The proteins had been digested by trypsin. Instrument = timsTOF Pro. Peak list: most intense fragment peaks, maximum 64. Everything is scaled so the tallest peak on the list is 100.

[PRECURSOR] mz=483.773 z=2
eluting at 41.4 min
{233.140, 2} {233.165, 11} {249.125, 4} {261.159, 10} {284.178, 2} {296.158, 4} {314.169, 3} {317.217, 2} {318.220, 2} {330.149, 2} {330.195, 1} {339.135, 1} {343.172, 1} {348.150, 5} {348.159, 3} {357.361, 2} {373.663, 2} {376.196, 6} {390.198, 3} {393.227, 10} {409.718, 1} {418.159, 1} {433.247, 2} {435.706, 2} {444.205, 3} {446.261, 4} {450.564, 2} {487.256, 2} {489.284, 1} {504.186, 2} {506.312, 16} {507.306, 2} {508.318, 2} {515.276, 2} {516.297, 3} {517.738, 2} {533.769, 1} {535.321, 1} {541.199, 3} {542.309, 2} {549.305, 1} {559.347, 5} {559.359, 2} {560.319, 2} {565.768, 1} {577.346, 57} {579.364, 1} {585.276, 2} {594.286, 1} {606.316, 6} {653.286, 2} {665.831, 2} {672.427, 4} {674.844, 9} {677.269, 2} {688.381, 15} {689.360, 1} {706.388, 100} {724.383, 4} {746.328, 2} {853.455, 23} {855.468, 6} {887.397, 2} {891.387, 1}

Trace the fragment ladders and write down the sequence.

With m/z 483.773 and charge 2+, the precursor has a neutral mass of 965.531 Da.

The y-ion series, read from the C-terminus, with a start of 19.018 (water plus a proton):
y 393.227: +374.209 = unidentified residues
y 506.312: +113.085 = L/I
y 577.346: +71.034 = A
y 706.388: +129.042 = E
y 853.455: +147.067 = F
Step from the last y ion to MH+: 113.08 = L/I

b series, reading in from the N-terminus, initial value a proton (1.007):
b2 261.159: +260.152 = a gap that may be F + L/I (this step gives no order)
b3 390.198: +129.039 = E

These singly charged ions give only part of the sequence: LFEAL[374.209]. Any L could be I.

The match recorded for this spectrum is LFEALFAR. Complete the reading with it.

374.209 = FAR (calculated 374.207)
Total: 965.533 Da calculated, 965.531 Da from the precursor.

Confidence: very high
Peak identities:
233.17 → a(2)
261.16 → b(2)
296.16 → EAL-H2O internal
314.17 → EAL internal
376.20 → y(3)-NH3
390.20 → b(3)
393.23 → y(3)
489.28 → y(4)-NH3
506.31 → y(4)
560.32 → y(5)-NH3
577.35 → y(5)
688.38 → y(6)-H2O
689.36 → y(6)-NH3
706.39 → y(6)
853.46 → y(7)
Likely also present: LLFLPHDTADHIIEGLK/4 at m/z 483.77, with y(3) 317.22, y(4) 446.26, y(5) 559.35, y(6) 672.43